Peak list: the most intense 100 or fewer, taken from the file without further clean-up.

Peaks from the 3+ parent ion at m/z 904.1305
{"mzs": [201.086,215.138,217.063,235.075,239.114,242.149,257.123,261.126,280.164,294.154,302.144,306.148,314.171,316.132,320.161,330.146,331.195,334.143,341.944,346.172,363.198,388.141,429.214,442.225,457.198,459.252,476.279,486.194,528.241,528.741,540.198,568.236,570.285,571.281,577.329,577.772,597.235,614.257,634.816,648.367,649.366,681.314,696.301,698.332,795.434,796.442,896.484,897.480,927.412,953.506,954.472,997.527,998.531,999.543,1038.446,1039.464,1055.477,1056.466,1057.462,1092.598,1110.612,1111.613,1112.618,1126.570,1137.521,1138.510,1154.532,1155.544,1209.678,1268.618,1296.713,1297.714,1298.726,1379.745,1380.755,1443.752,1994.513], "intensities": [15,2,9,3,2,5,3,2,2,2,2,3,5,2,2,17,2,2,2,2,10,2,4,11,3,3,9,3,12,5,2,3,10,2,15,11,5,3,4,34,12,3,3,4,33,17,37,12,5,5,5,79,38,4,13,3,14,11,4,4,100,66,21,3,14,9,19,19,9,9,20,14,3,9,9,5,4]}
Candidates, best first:
1) AELQQQDNQVLM[Oxidation]SVITTFATITSR: confident
Mods: oxidation on M12 | Error: +2.0 ppm | Explained intensity: 83% | Bonds covered: 18 of 23 | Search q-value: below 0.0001 | From protein: MFN2 (MEDL_27245, A0A8S3RX23) | Protein positions: 529-552 | Organism: Mytilus edulis | Measured neutral mass: 2709.370 Da
Ion assignments: b2 at 201.086, IT internal at 215.138, M[Oxidation]S-H2O internal at 217.063, M[Oxidation]S internal at 235.075, LQ internal at 242.149, QQ internal at 257.123, LM[Oxidation] internal at 261.126, y5-H2O(2+) at 280.164, b3 at 314.171, M[Oxidation]SV-H2O internal at 316.132, TFA internal at 320.161, M[Oxidation]SV internal at 334.143, y3-NH3 at 346.172, y3 at 363.198, b4 at 442.225, y4-NH3 at 459.252, y4 at 476.279, QQDN internal at 486.194, b5 at 570.285, y5 at 577.329, y6 at 648.367, y6 M+1 at 649.366, b6-NH3 at 681.314, y7 at 795.434, y7 M+1 at 796.442, y8 at 896.484, y8 M+1 at 897.480, b8 at 927.412, y9 at 997.527, y9 M+1 at 998.531, y9 M+2 at 999.543, b9-NH3 at 1038.446, b9 at 1055.477, y10-H2O at 1092.598, y10 at 1110.612, y10 M+1 at 1111.613, y10 M+2 at 1112.618, y20-NH3(2+) at 1126.570, b10-NH3 at 1137.521, b10 at 1154.532, b10 M+1 at 1155.544, y11 at 1209.678, y12 at 1296.713, y12 M+1 at 1297.714, y12 M+2 at 1298.726, y13-CH4SO at 1379.745, y13-CH4SO M+1 at 1380.755, y13 at 1443.752

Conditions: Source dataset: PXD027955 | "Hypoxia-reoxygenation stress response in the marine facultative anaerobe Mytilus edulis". Species: Mytilus edulis. The sample: material: digestive gland mitochondria; extract: phosphoprotein enrichment; treatment: hypoxia-reoxygenation (10 min anoxia, 15 min reoxygenation). Proteolysis: trypsin. Spectra from Q Exactive.